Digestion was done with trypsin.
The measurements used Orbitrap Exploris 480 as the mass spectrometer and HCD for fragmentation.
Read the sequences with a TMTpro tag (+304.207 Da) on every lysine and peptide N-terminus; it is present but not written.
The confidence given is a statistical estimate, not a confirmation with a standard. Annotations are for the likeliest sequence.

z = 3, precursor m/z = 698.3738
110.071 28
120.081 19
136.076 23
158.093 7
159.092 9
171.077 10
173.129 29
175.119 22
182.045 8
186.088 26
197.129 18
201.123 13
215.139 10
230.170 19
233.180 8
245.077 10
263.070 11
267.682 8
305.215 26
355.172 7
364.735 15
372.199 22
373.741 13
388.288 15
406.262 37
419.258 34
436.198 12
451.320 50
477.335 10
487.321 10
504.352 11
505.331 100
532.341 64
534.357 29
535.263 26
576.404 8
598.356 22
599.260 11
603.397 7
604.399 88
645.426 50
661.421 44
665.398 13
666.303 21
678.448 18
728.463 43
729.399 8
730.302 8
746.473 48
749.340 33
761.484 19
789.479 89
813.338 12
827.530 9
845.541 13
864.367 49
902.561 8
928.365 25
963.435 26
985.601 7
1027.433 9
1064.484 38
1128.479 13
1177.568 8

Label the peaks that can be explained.
y1+ 451.320, y2+ 598.356, y3+ 729.399, b1+ 419.258, b2+ 532.341, b3+ 645.426, b4+ 746.473, b5+ 845.541, y2-CH4SO+ 534.357, y3-CH4SO+ 665.398, b4-H2O+ 728.463, b5-H2O+ 827.530, whole tag 305.215

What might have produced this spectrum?
* NLLTVTSSDEMM[+15.9949]K (fairly confident)